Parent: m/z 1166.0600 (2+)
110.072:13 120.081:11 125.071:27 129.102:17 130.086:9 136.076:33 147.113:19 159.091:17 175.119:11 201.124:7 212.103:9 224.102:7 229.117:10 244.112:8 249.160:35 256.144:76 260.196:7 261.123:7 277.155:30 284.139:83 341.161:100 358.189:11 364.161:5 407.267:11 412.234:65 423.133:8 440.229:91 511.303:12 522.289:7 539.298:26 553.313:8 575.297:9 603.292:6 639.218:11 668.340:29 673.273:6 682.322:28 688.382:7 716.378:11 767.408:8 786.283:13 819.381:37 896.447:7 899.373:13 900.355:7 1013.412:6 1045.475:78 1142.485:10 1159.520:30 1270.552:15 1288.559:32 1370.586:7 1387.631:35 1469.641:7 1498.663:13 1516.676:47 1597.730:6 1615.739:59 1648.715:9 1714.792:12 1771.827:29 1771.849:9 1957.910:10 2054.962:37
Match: LYPWGVVEVENPEHC(+57.02)DFIK, 0.99
Modifications: carbamidomethylation on C15
Error: +0.6 ppm
Matched intensity: 82%
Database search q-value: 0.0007
What each peak is: immonium H (110.072), immonium F (120.081), y1-H2O (129.102), y1-NH3 (130.086), immonium Y (136.076), y1 (147.113), immonium W (159.091), VE-CO internal (201.124), NP internal (212.103), VE internal (229.117), a2 (249.160), PW-CO internal (256.144), y2 (260.196), YP internal (261.123), b2 (277.155), PW internal (284.139), PWG internal (341.161), PEH internal (364.161), y3 (407.267), C(+57.02)DF internal (423.133), PWGV internal (440.229), y4 (522.289), PWGVV internal (539.298), PEHC(+57.02)D internal (639.218), PWGVVE internal (668.340), y5 (682.322), a6 (688.382), b6 (716.378), PEHC(+57.02)DF internal (786.283), y6 (819.381), y8 (1045.475), y9-NH3 (1142.485), y9 (1159.520), y10-H2O (1270.552), y10 (1288.559), y11 (1387.631), y12-H2O (1498.663), y12 (1516.676), y13-H2O (1597.730), y13 (1615.739), y15 (1771.827), y16 (1957.910), y17 (2054.962)

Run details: Organisms in this study: Spodoptera frugiperda and Trichoplusia ni. Conditions of this sample: strain: Sf21; material: cells; extract: tryptic peptides, high pH reversed-phase prefractionated; method: MaxQuant Andromeda peak list, HCD FTMS. Cleavage enzyme: trypsin. Processing: isotope clusters collapsed and converted to charge 1; other peaks left as measured.